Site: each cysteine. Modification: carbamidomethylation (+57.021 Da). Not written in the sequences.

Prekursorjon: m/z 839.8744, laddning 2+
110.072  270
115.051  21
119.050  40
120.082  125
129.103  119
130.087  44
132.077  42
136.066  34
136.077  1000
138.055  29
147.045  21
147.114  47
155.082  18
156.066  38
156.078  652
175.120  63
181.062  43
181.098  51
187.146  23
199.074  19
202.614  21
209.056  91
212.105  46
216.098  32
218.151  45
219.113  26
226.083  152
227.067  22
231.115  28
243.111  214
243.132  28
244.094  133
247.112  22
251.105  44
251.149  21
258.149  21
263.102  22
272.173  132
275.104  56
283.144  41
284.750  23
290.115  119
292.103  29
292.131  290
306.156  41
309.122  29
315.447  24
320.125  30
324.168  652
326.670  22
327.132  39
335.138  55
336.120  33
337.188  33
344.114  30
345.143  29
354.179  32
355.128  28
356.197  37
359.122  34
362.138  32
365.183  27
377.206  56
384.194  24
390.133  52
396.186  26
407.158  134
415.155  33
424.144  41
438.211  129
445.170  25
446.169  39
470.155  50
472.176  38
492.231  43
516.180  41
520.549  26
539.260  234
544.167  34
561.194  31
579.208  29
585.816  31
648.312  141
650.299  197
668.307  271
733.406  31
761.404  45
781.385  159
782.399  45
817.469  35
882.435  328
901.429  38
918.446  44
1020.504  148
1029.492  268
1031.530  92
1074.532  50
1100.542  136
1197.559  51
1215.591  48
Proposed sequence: GDYQDAFTIETNPAH (99%)
Calculated mass: 1677.7271 Da; Precursor mass error: +4.3 ppm; Matched intensity: 61%; Bonds covered: 10 of 14; Neutral mass: 1677.734 Da
Matched peaks: 110.072 [Imm-H], 120.082 [Imm-F], 136.077 [Imm-Y], 156.078 [y1], 212.105 [internal NP], 216.098 [internal TN], 219.113 [internal AF], 244.094 [internal QD], 283.144 [internal NPA], 292.131 [internal YQ], 306.156 [y3-18], 324.168 [y3], 327.132 [internal ETN-18], 336.120 [b3], 345.143 [internal ETN], 407.158 [internal DYQ], 438.211 [y4], 446.169 [b4-18], 539.260 [y5], 561.194 [b5-18], 579.208 [b5], 650.299 [y6-18], 668.307 [y6], 781.385 [y7], 882.435 [y8], 1029.492 [y9], 1100.542 [y10], 1197.559 [y11-18]

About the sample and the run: Taxon: Homo sapiens. For these spectra the fragmentation method was HCD.